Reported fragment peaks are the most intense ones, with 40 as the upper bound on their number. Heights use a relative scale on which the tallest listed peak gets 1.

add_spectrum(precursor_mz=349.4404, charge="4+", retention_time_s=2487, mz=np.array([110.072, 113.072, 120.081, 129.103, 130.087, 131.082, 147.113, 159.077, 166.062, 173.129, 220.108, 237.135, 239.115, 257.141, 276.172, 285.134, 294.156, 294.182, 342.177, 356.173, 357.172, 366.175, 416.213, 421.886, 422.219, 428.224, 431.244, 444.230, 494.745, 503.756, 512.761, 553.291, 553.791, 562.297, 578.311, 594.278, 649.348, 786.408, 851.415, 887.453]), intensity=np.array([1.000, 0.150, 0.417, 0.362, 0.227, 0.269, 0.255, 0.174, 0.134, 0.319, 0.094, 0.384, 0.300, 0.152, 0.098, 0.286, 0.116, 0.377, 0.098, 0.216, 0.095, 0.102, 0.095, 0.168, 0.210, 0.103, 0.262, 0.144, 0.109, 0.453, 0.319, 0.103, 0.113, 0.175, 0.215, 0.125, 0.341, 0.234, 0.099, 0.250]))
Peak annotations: imm(H) (110.072), y8-H2O++ (503.756), imm(F) (120.081), internal-VH (237.135), y2 (294.182), y1-H2O (129.103), y5 (649.348), y8++ (512.761), internal-HT (239.115), internal-FH (285.134), internal-GT-CO (131.082), y3 (431.244), y1 (147.113), y7 (887.453), y6 (786.408), y1-NH3 (130.087), internal-HAF (356.173), y4 (578.311), y9++ (562.297), internal-GT (159.077), internal-FH-CO (257.141), y7++ (444.230), y9-H2O++ isotope (553.791), y9-H2O++ (553.291), y2-H2O (276.172), y8+++ (342.177)
Best match: LGTVHTHAFHFK
Estimated confidence: 99%
Modified residues: none; Mass error: +5.0 ppm; Share of listed intensity explained: 79%; Protein match: Amine oxidase [copper-containing] 2 (AOC2, O75106); Observed mass: 1393.732 Da; Order taken from the database: L1-T3

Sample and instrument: The sample is from Homo sapiens. Fragmentation: HCD.